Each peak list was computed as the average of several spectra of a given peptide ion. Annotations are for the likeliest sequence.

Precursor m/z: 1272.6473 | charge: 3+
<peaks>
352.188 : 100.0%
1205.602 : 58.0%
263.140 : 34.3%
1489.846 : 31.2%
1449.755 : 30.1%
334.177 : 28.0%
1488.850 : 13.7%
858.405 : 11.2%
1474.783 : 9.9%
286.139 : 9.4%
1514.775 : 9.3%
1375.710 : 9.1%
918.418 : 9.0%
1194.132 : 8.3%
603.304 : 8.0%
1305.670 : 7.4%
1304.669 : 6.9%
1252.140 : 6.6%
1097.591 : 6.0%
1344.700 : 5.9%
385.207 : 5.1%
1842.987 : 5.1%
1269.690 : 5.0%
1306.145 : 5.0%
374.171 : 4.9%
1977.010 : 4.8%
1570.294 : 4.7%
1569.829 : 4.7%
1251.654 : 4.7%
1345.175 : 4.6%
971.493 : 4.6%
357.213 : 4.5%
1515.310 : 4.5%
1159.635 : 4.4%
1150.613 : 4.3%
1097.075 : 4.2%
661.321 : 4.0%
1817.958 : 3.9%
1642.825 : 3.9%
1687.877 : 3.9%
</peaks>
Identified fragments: y8 (858.405) | y9 +I (971.493) | y11 +PH (1205.602) | y11++ (603.304) | y12 +V (1304.669) | y13 +A (1375.710) | y14 +V (1474.783) | y16 +NV (1687.877) | y19 +SMA (1977.010) | y22++ +PLL (1150.613) | y23++ +S (1194.132) | y24++ +D (1251.654) | y26++ +SV (1344.700) | y28++ +PL (1449.755) | y31++ +EQE (1642.825) | b3 +GLD (286.139) | b4 +V (385.207) | b6 +FE (661.321) | b8 +QE (918.418) | a4 (357.213) | y24++ iso1 (1252.140) | y12 iso1 (1305.670)
Candidates, best first: {"GLDVFEQEPLSVDSPLLSMANVVAVPHIGSATHETR": "90%"}
Mods: none | Monoisotopic mass: 3814.9200 Da | Species: Escherichia coli | Order not fixed by the main ion series: G1-D3, Q7-E8, P9-L10, S11-V12, P15-L17, S18-A20, N21-V22, P26-H27, G29-R36

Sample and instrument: Source species: Escherichia coli. Dissociation method: HCD.